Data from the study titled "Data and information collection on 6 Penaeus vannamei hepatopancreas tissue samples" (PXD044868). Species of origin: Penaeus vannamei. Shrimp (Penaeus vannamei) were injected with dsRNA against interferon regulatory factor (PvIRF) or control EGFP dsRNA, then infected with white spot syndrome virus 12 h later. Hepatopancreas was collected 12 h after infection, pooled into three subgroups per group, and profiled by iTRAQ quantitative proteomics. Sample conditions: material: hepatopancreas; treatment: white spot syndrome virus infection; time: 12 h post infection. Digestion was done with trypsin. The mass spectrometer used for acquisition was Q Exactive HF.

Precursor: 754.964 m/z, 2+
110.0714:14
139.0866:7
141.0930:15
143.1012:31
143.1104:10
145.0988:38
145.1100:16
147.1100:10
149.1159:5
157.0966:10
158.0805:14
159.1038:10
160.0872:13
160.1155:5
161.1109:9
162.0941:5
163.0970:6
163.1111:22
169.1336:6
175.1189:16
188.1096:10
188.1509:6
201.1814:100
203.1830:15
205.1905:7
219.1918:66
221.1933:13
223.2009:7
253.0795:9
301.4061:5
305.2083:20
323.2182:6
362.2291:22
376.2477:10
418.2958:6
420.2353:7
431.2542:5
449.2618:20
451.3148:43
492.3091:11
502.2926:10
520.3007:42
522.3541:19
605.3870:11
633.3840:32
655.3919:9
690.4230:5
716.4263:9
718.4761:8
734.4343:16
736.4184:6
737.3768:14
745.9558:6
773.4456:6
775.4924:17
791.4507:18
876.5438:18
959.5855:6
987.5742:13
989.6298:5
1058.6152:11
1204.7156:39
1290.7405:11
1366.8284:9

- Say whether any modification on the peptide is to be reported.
  Yes. Present: an iTRAQ 8-plex tag on the N-terminus and an iTRAQ 8-plex tag on K10.

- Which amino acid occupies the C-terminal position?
  Lysine, written K.

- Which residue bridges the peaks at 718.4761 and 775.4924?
  Here the gap is 57.0163, a match for glycine (G) with its residue mass of 57.0215.

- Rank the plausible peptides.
  [+304.2054]-GSAITGPVAK[+304.2054]
Match confidence: very high

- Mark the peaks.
  362.2291,b1
431.2542,b2-H2O
449.2618,b2
451.3148,y1
492.3091,a3
502.2926,b3-H2O
520.3007,b3
522.3541,y2
605.3870,a4
633.3840,b4
716.4263,b5-H2O
718.4761,y4
734.4343,b5
745.9558,precursor-H2O^2
773.4456,b6-H2O
775.4924,y5
791.4507,b6
876.5438,y6
987.5742,b8
989.6298,y7
1058.6152,b9

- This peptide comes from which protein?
  Large ribosomal subunit protein uL14 (C7M84_003874, A0A423TLX9), residues 254 to 263.

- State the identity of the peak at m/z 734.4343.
  m/z 734.4343 corresponds to b5, i.e. the first 5 residues (GSAIT), charge 1+.